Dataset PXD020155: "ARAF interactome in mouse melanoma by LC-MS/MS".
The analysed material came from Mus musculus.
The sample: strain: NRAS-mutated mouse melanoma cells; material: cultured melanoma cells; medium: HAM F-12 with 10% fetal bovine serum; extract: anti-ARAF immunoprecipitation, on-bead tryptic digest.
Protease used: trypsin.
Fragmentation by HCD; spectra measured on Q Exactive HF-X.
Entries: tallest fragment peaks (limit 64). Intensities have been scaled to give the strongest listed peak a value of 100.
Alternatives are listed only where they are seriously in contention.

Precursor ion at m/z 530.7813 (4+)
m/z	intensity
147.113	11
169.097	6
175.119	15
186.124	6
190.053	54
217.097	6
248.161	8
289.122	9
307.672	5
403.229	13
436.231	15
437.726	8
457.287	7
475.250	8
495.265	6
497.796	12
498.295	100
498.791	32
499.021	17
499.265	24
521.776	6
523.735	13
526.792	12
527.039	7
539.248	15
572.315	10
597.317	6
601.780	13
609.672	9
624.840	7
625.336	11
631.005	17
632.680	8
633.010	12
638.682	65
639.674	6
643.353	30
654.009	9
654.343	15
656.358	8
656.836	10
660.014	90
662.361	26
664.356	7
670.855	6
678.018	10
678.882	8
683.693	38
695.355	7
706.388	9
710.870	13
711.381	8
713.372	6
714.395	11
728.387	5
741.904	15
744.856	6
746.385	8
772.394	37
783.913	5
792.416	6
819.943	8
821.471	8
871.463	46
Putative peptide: AASTARHLYLRGGAGVGSM(ox)TK (99%)
PTMs: oxidation on M19; Bond coverage: 11 of 20; From protein: Small ribosomal subunit protein eS19 (Rps19, Q9CZX8); Residues: 57-77; Neutral mass: 2119.096 Da
Interpreted peaks:
- 147.113: y1
- 248.161: y2
- 475.250: y5-CH4SO
- 495.265: y19++++
- 539.248: y5
- 597.317: y17+++
- 624.840: y13-CH4SO++
- 625.336: y13-CH4SO++ M+1
- 631.005: y18+++
- 656.836: y13++
- 660.014: y19+++
- 683.693: y20+++
- 695.355: b7
- 713.372: y14++
- 741.904: b15++
- 819.943: b17++